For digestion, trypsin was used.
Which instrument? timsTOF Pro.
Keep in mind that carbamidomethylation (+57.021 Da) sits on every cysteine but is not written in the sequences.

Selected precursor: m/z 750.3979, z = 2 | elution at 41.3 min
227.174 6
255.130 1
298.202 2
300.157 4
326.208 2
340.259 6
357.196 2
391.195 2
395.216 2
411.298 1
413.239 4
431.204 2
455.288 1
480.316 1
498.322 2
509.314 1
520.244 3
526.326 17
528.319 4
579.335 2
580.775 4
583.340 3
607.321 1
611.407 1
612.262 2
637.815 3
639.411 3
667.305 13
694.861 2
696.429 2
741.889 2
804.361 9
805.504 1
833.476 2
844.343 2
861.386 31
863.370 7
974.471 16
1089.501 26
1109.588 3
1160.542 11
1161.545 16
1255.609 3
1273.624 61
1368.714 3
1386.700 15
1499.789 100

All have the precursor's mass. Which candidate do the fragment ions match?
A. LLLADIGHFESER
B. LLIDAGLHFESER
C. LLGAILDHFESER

A
For the b and y ions, the match counts are 20 for A, 17 for B and 10 for C.

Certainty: near certain, 99%
What each peak is:
- y3, 391.20
- y4, 520.24
- y5, 667.31
- y6, 804.36
- y7, 861.39
- y7²⁺, 431.20
- y8, 974.47
- y9, 1089.50
- y10, 1160.54
- y10²⁺, 580.78
- y11, 1273.62
- y12, 1386.70
- b2, 227.17
- b3, 340.26
- b4, 411.30
- b5, 526.33
- b6, 639.41
- b7, 696.43
- b8, 833.48
- b10, 1109.59
- y7-NH3, 844.34
- y11-H2O, 1255.61
- y12-H2O, 1368.71
- precursor-NH3²⁺, 741.89
- precursor, 1499.79
- int. LAD, 300.16
- int. LLAD, 413.24
- y10 isotope, 1161.55